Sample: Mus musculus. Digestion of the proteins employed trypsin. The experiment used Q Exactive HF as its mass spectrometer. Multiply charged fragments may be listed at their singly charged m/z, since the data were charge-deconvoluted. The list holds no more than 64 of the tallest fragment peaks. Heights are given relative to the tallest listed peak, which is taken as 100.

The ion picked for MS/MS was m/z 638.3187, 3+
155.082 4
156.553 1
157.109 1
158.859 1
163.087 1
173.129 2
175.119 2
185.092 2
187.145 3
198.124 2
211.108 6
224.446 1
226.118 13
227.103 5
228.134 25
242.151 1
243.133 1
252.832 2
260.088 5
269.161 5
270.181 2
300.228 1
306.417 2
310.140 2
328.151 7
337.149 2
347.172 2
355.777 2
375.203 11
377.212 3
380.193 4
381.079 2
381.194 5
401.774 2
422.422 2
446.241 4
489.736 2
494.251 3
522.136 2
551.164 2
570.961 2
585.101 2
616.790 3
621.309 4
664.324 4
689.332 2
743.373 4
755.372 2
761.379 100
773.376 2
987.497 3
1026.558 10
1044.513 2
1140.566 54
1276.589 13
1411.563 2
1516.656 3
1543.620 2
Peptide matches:
1. VQFAPETPGPQPSAETTR: near certain
Modified residues: none | Elemental formula: C83H129N23O29 | Matched intensity: 74% | Bonds covered: 9 of 17 | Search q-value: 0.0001 | Source protein: Beta-arrestin-2 (Arrb2, Q91YI4) | Protein's organism: Mus musculus | Neutral mass: 1911.934 Da | Order taken from the database: V1-Q2, P5-E6, P8-Q11, S13-E15
Peak identities: 155.082 (int. PG); 157.109 (y1-H2O+); 175.119 (y1+); 185.092 (int. PS); 198.124 (int. PQ-CO); 211.108 (b2-NH3+); 226.118 (int. PQ); 227.103 (int. PE); 228.134 (b2+); 310.140 (int. PET-H2O); 328.151 (int. PET); 347.172 (int. QFA); 375.203 (b3+); 377.212 (y3+); 380.193 (int. PGPQ); 381.194 (y7++); 446.241 (b4+); 621.309 (y12++); 664.324 (y6+); 743.373 (y7-H2O+); 755.372 (b7-H2O+); 761.379 (y7+); 773.376 (b7+); 1140.566 (y11+)